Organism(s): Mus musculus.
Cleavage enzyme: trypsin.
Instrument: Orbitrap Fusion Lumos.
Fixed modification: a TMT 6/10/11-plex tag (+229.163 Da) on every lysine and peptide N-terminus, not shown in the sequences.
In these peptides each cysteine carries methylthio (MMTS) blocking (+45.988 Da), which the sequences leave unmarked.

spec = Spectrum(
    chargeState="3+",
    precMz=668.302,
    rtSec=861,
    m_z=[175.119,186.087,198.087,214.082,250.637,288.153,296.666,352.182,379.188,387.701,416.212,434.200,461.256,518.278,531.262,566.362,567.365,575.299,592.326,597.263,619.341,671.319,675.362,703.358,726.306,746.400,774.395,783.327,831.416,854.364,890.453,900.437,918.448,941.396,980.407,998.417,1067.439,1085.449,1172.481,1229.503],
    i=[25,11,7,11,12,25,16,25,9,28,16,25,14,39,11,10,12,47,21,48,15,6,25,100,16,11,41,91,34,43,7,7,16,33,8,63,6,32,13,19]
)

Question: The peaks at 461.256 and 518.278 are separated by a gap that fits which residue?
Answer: The interval measures 57.022 and matches glycine (G), residue mass 57.021.

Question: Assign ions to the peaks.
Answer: 703.36 -> b(6); 783.33 -> y(7); 998.42 -> y(10); 597.26 -> y(5); 575.30 -> b(5); 854.36 -> y(8); 774.40 -> b(7); 518.28 -> b(4); 831.42 -> b(8); 941.40 -> y(9); 1085.45 -> y(11); 434.20 -> y(4); 175.12 -> y(1); 675.36 -> a(6); 1229.50 -> y(13); 918.45 -> b(9); 726.31 -> y(6); 461.26 -> b(3); 1172.48 -> y(12); 186.09 -> int. GQ; 746.40 -> a(7); 980.41 -> y(10)-H2O; 900.44 -> b(9)-H2O; 890.45 -> a(9); 1067.44 -> y(11)-H2O

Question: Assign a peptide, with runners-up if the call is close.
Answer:
* GSSGGQAGSSGSAGQ(deam)YGSDR (0.99)

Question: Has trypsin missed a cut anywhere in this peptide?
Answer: No missed cleavages.

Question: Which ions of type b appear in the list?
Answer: b3, b4, b5, b6, b7, b8 and b9.

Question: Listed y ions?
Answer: y1, y4, y5, y6, y7, y8, y9, y10, y11, y12 and y13.